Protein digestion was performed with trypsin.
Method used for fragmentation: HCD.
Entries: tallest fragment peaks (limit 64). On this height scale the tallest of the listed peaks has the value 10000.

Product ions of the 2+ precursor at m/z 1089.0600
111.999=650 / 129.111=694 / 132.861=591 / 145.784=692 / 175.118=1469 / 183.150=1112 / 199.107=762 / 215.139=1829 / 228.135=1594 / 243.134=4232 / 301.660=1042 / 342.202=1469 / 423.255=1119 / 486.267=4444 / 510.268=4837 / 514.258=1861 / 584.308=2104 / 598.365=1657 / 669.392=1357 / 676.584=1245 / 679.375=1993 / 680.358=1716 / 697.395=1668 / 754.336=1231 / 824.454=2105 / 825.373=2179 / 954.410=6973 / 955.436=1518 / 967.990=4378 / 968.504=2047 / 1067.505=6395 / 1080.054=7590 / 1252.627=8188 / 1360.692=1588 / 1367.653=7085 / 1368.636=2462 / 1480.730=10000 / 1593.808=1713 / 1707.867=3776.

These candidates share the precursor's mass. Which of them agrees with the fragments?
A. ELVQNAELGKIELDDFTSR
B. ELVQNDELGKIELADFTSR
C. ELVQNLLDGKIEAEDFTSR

C, sequence ELVQNLLDGKIEAEDFTSR. In terms of matched b and y ions, the counts are 8 for A, 8 for B and 16 for C.

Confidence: 99%
Fragment matches:
y1	175.12
a2	215.14
internal VQ	228.14
b2	243.13
b3	342.20
y4	510.27
b5	584.31
a6	669.39
b6-H2O	679.38
b6-NH3	680.36
b6	697.40
y6	754.34
y7	825.37
y8	954.41
y17 2+	967.99
y9	1067.51
precursor-H2O 2+	1080.05
y11	1252.63
y12	1367.65
y13	1480.73
y14	1593.81
y15	1707.87